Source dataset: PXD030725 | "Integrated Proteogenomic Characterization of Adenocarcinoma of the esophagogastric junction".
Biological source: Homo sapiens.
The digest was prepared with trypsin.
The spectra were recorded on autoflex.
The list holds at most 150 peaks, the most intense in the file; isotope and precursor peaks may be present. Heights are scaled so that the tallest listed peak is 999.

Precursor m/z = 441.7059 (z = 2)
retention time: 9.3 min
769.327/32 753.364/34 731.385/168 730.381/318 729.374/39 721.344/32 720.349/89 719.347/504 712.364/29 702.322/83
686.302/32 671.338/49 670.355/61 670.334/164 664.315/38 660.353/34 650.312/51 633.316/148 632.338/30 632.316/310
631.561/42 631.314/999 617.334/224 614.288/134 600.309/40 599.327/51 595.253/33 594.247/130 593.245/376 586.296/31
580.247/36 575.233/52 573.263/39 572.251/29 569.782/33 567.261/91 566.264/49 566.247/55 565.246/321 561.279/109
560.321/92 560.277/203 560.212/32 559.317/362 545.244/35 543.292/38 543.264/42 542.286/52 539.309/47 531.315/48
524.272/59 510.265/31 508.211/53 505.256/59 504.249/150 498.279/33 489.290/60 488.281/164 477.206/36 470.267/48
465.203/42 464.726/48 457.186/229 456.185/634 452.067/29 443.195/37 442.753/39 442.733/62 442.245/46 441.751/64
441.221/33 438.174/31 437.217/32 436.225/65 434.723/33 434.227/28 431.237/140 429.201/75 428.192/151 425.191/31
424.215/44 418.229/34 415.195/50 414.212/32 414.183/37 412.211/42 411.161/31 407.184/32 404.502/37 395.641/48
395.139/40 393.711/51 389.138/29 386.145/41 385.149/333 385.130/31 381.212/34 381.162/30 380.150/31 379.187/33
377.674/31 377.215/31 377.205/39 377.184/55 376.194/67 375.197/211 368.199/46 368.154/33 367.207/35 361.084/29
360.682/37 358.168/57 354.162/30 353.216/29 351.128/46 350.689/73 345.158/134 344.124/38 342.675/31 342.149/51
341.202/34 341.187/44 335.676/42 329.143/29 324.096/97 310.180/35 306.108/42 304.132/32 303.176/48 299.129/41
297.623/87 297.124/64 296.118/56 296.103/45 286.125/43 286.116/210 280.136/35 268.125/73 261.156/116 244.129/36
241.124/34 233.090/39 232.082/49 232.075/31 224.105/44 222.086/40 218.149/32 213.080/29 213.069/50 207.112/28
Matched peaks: 261.156 -> y_2, 375.197 -> y_3, 488.281 -> y_4, 559.317 -> y_5, 719.347 -> y_6, 324.096 -> b_2, 395.139 -> b_3, 244.129 -> y_2-NH3, 358.168 -> y_3-NH3, 470.267 -> y_4-H2O, 542.286 -> y_5-NH3, 702.322 -> y_6-NH3, 296.103 -> a_2, 543.292 -> y_5-NH3 isotope, 560.321 -> y_5 isotope, 720.349 -> y_6 isotope
Call: YC(+57.02)ALNNK
ID confidence: confident, 99%
Close rivals: -
Chemical formula: C37H59N11O12S
Theoretical neutral mass: 881.4065 Da
Precursor mass error: -10.5 ppm
Cleavages seen: 5 of 6
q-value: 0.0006
Source protein: GTPase IMAP family member 4 (GIMAP4, Q9NUV9)
Organism: Homo sapiens
Precursor neutral mass: 881.397 Da
Stretches of unproven order: N6-K7